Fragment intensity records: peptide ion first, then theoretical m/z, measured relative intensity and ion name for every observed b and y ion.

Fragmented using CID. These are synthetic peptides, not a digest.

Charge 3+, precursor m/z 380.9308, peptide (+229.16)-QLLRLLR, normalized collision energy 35
175.12[36] = y1
201.15[4] = y3^2
279.20[4] = y4^2
288.20[21] = y2
335.74[7] = y5^2
358.23[50] = b1
370.75[70] = b4^2
392.28[13] = y6^2
401.29[55] = y3
427.29[42] = b5^2
471.31[87] = b2
483.84[100] = b6^2
557.39[1] = y4
584.40[15] = b3
853.58[1] = b5

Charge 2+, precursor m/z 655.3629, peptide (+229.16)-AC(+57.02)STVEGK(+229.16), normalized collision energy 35
301.21[19] = b1
331.21[2] = y4^2
376.28[35] = y1
425.25[2] = y6^2
433.30[100] = y2
461.24[18] = b2
505.26[4] = y7^2
548.27[17] = b3
562.34[45] = y3
649.32[26] = b4
661.41[8] = y4
748.39[28] = b5
762.46[19] = y5
849.49[29] = y6
877.43[77] = b6
934.45[8] = b7
1009.52[44] = y7

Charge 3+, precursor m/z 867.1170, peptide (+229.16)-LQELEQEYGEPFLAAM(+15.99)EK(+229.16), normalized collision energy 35
326.68[1] = y3^2
343.25[6] = b1
362.20[1] = y4^2
376.28[33] = y1
397.72[2] = y5^2
454.26[3] = y6^2
471.31[3] = b2
505.32[25] = y2
527.79[2] = y7^2
576.32[100] = y8^2
600.36[6] = b3
640.84[5] = y9^2
652.35[30] = y3
669.35[12] = y10^2
713.44[12] = b4
723.39[46] = y4
750.88[14] = y11^2
794.43[48] = y5
815.41[11] = y12^2
842.48[21] = b5
879.43[4] = y13^2
907.51[12] = y6
943.96[1] = y14^2
970.54[12] = b6
1000.50[2] = y15^2
1054.58[2] = y7
1065.02[1] = y16^2
1099.58[30] = b7
1129.05[3] = y17^2
1151.63[43] = y8
1262.65[20] = b8
1280.68[1] = y9
1319.67[6] = b9
1337.70[5] = y10
1448.71[66] = b10
1692.83[2] = b12
1805.92[3] = b13